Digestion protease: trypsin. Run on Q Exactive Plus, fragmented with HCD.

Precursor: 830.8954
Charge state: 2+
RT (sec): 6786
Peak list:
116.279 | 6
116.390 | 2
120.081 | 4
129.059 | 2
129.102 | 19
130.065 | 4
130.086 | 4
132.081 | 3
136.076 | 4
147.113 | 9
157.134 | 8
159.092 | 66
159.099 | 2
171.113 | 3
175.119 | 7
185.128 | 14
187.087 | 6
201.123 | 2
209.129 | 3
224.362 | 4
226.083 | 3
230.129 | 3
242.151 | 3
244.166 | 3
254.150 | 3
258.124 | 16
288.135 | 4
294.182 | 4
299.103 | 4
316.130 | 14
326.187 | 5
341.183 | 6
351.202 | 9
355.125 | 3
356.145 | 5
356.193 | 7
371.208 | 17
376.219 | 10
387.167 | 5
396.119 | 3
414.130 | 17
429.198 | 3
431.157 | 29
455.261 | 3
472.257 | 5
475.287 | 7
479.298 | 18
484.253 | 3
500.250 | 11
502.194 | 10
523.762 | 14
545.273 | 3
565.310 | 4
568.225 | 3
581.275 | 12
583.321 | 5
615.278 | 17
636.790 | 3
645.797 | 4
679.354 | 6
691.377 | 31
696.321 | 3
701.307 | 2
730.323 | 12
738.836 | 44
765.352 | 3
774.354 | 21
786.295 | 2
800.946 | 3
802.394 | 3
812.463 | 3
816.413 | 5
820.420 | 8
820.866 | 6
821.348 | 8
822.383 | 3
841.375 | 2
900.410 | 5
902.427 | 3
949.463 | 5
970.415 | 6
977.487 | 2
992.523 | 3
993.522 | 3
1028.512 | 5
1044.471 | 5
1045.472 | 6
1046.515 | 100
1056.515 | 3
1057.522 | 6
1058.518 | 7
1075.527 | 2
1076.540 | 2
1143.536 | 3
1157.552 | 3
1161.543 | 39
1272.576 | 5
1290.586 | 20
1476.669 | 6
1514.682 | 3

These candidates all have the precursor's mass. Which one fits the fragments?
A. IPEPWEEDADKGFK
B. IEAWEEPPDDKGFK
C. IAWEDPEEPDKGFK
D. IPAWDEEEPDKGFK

C: IAWEDPEEPDKGFK.

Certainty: firm
Ions assigned: 120.081 imm F | 129.102 y1-H2O | 130.086 y1-NH3 | 147.113 y1 | 157.134 a2 | 159.092 imm W | 185.128 b2 | 230.129 internal AW-CO | 258.124 internal AW | 288.135 internal WE-CO | 294.182 y2 | 316.130 internal WE | 341.183 internal PDK | 351.202 y3 | 356.145 internal PEE | 371.208 b3 | 387.167 internal AWE | 431.157 internal WED | 472.257 a4 | 479.298 y4 | 500.250 b4 | 502.194 internal AWED | 523.762 y9^2 | 545.273 internal PDKGF | 568.225 internal PEEPD | 581.275 y10^2 | 615.278 b5 | 636.790 y11-H2O^2 | 645.797 y11^2 | 691.377 y6 | 696.321 internal PEEPDK | 730.323 y12-NH3^2 | 738.836 y12^2 | 765.352 y13-H2O^2 | 774.354 y13^2 | 820.420 y7 | 822.383 parent-NH3^2 | 841.375 b7 | 949.463 y8 | 970.415 b8 | 1028.512 y9-H2O | 1046.515 y9 | 1143.536 y10-H2O | 1161.543 y10 | 1272.576 y11-H2O | 1290.586 y11 | 1476.669 y12 | 1514.682 b13